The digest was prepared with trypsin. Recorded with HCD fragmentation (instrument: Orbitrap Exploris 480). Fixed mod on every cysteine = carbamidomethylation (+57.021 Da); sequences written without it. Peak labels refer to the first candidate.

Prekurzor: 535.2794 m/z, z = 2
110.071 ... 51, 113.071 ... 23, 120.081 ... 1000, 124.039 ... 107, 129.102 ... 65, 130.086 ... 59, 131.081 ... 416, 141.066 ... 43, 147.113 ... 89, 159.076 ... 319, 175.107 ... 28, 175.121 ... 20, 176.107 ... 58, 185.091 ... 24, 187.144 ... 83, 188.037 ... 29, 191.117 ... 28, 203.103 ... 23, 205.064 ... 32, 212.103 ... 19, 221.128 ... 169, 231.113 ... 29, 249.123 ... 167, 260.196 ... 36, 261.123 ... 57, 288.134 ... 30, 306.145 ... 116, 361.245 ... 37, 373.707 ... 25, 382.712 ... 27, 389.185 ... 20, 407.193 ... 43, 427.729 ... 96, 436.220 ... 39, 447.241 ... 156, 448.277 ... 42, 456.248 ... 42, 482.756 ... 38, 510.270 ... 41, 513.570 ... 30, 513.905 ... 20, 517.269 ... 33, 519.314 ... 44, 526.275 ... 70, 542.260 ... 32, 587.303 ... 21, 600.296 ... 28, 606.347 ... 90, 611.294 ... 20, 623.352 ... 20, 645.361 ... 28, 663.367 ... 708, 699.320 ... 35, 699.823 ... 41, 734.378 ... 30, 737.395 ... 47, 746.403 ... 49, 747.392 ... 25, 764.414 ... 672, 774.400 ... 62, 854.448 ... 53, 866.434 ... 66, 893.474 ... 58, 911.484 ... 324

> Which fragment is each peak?
147.11 → y1
260.20 → y2
361.25 → y3
448.28 → y4
519.31 → y5
606.35 → y6
663.37 → y7
764.41 → y8
382.71 → y8++
911.48 → y9
456.25 → y9++
159.08 → b2
306.15 → b3
407.19 → b4
129.10 → y1-H2O
130.09 → y1-NH3
645.36 → y7-H2O
746.40 → y8-H2O
747.39 → y8-NH3
373.71 → y8-H2O++
893.47 → y9-H2O
447.24 → y9-H2O++
482.76 → y10-H2O++
141.07 → b2-H2O
288.13 → b3-H2O
389.19 → b4-H2O
131.08 → a2
526.28 → precursor-H2O++
221.13 → internal-FT-CO
231.11 → internal-FT-H2O
249.12 → internal-FT
120.08 → Imm-F

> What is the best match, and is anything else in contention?
SAFTGSASTIK 99%

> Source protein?
TonB-dependent receptor (DWZ95_06000, A0A415NCL0, Bacteroides intestinalis), residues 111 to 121; the same sequence is also encoded elsewhere (other genes: 5).